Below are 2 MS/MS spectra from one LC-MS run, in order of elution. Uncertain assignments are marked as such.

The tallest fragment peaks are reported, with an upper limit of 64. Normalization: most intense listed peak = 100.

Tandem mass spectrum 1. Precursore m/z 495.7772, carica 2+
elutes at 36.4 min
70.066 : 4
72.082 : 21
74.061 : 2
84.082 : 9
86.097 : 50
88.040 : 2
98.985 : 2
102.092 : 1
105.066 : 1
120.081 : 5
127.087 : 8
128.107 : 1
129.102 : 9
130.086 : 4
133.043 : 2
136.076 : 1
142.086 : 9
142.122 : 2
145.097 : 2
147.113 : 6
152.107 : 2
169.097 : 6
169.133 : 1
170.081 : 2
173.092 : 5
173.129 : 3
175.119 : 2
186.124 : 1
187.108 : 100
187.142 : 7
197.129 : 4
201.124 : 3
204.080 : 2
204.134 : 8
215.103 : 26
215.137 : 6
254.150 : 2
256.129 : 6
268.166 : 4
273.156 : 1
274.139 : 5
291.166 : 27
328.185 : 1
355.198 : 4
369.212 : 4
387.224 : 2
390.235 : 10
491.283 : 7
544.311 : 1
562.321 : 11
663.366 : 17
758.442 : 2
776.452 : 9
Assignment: DVLTATVSGK (prob. 99%)
Assigned peaks:
| m/z | ion |
|---|---|
| 72.08 | imm V |
| 74.06 | imm T |
| 84.08 | imm K-17 |
| 86.10 | imm L/I |
| 88.04 | a_1 |
| 129.10 | y_1-18 |
| 130.09 | y_1-17 |
| 145.10 | internal TA-28 |
| 147.11 | y_1 |
| 173.09 | internal TA |
| 173.13 | internal TV-28 |
| 186.12 | y_2-18 |
| 187.11 | a_2 |
| 187.14 | internal LT-28 |
| 197.13 | internal LT-18 |
| 201.12 | internal TV |
| 204.13 | y_2 |
| 215.10 | b_2 |
| 215.14 | internal LT |
| 273.16 | y_3-18 |
| 274.14 | y_3-17 |
| 291.17 | y_3 |
| 328.19 | b_3 |
| 387.22 | internal LTAT |
| 390.24 | y_4 |
| 491.28 | y_5 |
| 544.31 | y_6-18 |
| 562.32 | y_6 |
| 663.37 | y_7 |
| 758.44 | y_8-18 |
| 776.45 | y_8 |

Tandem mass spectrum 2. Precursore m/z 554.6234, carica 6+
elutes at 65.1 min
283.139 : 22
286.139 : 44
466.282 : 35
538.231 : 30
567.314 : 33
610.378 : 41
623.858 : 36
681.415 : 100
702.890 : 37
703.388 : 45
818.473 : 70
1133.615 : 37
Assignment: VADALTNAVAHVDDMPNALSALSDLHAHK[Carbamidomethyl]LR (prob. 30%); VADALTNAVAHVDDMPNALSALSDLHAH[Carbamidomethyl]KLR (prob. 5%); none of these (prob. 65%)
Assigned peaks (best match):
| m/z | ion |
|---|---|
| 283.14 | internal PNA |
| 286.14 | b_3 |
| 466.28 | y_7^2+ |
| 567.31 | y_9^2+ |
| 610.38 | y_4 |
| 623.86 | y_10^2+ |
| 681.42 | y_5 |
| 702.89 | y_12^2+ |
| 703.39 | y_12^2+ iso1 |
| 818.47 | y_6 |
| 1133.62 | y_9 |

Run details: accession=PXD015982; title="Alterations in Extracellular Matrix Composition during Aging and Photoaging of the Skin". The sample was prepared from Homo sapiens. Cryo-milled skin was extracted step-wise into a cellular fraction (NaCl/CHAPS), a soluble ECM fraction (chaotrope) and an insoluble ECM fraction (CNBr digest). Each fraction was digested by FASP with trypsin and analysed by nanoLC C18 120-min gradient on an LTQ Orbitrap Velos with top-20 CID. Sample details: material: skin, hip; extract: cellular fraction (NaCl/CHAPS). Enzyme used for proteolysis: trypsin. Source instrument: LTQ Orbitrap Velos.